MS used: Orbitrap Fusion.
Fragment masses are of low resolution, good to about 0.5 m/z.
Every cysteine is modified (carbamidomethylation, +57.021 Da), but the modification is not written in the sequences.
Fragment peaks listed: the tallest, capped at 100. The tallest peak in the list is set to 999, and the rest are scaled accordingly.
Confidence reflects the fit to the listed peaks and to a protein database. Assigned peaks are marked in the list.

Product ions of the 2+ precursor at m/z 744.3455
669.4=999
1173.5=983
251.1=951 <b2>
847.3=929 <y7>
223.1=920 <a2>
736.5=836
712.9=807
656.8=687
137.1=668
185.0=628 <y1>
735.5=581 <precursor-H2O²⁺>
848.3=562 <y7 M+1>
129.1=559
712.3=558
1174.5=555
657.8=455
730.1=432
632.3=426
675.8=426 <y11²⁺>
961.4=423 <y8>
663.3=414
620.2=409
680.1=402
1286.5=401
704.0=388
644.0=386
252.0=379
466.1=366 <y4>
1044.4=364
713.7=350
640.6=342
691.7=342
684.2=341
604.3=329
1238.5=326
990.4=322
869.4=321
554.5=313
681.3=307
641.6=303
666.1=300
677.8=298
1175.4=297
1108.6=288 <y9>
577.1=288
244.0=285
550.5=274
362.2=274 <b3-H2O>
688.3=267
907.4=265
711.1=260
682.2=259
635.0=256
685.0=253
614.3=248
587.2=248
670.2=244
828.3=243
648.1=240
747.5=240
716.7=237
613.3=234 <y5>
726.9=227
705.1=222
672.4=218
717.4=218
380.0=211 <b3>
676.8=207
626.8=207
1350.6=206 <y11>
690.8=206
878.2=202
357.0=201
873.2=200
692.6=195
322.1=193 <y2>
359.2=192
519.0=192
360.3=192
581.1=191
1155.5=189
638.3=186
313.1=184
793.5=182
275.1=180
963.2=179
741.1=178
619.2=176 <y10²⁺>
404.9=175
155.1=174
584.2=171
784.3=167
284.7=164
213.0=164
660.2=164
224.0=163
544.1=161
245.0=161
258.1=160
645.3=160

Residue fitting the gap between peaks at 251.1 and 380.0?
Between the peaks lies a gap of 128.9, matching glutamate (E), for which the residue mass is 129.0.

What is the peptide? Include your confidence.
1) HLEM[Oxidation]NPHFGSHR[Label:13C(6)15N(4)] (99%)

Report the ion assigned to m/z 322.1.
For m/z 322.1, the assignment is y2: the last 2 residues (HR), charge 1+.

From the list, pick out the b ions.
b2 and b3.

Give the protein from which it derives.
ATP-dependent RNA helicase A (DHX9, Q08211), residues 669 to 680.